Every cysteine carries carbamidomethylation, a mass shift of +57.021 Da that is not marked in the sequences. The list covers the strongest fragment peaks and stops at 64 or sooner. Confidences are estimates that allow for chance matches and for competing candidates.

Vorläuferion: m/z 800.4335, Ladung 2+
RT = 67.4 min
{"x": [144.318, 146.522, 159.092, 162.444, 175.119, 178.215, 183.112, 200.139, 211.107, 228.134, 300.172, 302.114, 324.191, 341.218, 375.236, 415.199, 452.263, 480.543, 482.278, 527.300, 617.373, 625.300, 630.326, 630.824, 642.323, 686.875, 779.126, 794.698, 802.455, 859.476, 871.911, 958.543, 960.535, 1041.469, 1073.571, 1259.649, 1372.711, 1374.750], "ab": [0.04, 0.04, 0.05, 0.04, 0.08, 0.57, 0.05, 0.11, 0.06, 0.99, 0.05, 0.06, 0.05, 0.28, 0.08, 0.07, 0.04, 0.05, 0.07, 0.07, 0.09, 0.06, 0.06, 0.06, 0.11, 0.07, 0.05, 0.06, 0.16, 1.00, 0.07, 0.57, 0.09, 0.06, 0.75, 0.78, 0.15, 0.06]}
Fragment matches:
  159.092 imm(W)
  175.119 y(1)
  200.139 a(2)
  211.107 b(2)-NH3
  228.134 b(2)
  300.172 internal IW
  302.114 internal WD
  324.191 b(3)-NH3
  341.218 b(3)
  375.236 y(3)
  415.199 internal IWD
  527.300 b(4)
  617.373 y(4)
  625.300 b(5)-NH3
  630.326 y(10)(2+)
  630.824 y(10)(2+) isotope
  642.323 b(5)
  686.875 y(11)(2+)
  802.455 y(6)
  859.476 y(7)
  958.543 y(8)
  1073.571 y(9)
  1259.649 y(10)
Proposed sequence: LNIWDVGGQK(+114.04)SLR
ID confidence: 0.99
Runners-up: none close
PTMs: a diglycine remnant of ubiquitin on K10
Elemental formula: C70H114N22O21
Theoretical neutral mass: 1598.8529 Da
Bond coverage: 9 of 12
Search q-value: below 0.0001
Protein's organism: Homo sapiens
Neutral mass: 1598.852 Da
Order not fixed by the main ion series: L1-N2, G8-Q9, S11-L12

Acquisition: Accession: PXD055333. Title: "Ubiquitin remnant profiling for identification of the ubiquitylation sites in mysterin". The sample comes from Homo sapiens. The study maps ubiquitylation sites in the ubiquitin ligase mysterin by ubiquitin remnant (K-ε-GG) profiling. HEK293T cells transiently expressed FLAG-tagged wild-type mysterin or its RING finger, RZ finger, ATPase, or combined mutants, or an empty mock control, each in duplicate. Conditions of this sample: strain: HEK293T; material: cells; genotype: mysterin RING finger mutant (H4014N) overexpression; extract: K-ε-GG ubiquitin remnant peptide enrichment. The digestion used trypsin. Measured on Orbitrap Fusion Lumos (HCD).